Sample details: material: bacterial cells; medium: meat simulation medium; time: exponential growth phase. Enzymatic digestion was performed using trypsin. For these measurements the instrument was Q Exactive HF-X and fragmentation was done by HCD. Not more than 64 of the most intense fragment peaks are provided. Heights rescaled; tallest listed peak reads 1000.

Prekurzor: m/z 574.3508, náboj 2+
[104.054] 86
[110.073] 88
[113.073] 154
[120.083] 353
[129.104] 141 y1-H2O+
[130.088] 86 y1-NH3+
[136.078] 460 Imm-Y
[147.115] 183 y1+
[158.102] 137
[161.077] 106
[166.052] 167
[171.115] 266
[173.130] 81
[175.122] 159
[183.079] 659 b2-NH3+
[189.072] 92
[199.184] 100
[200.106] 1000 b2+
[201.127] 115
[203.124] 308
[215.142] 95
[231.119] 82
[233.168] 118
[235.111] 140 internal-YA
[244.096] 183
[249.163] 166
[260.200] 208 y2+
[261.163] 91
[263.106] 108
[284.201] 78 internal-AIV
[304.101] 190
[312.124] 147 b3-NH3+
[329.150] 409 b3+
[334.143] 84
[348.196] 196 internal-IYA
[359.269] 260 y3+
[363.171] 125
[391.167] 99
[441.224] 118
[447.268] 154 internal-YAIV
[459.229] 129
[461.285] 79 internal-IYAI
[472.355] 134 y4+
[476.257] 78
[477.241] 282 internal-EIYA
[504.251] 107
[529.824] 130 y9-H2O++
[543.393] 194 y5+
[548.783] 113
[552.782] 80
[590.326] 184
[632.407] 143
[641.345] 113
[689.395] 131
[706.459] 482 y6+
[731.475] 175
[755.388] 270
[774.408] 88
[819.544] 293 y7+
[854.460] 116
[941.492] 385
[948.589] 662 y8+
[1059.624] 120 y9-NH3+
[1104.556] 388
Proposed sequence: AQEIYAIVLK
P(correct): 90%
Chemical formula: C54H90N12O15
Calculated mass: 1146.6649 Da
Error: +19.3 ppm
Explained intensity: 51%
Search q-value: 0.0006
From protein: Xaa-Pro peptidase family protein (RAK27_06800, A0AAW9K7V1)
Location: 249-258
Observed mass: 1146.687 Da
Residues whose order the peaks leave open: A1-Q2
Another precursor seems to contribute: IGADFLYSVNSLHER (3+, m/z 574.30): 171.115 [b2+]; 175.122 [y1+]; 441.224 [y3+]; 504.251 [b5+]; 641.345 [y5+]; 755.388 [y6+]; 854.460 [y7+]; 941.492 [y8+]; 1104.556 [y9+]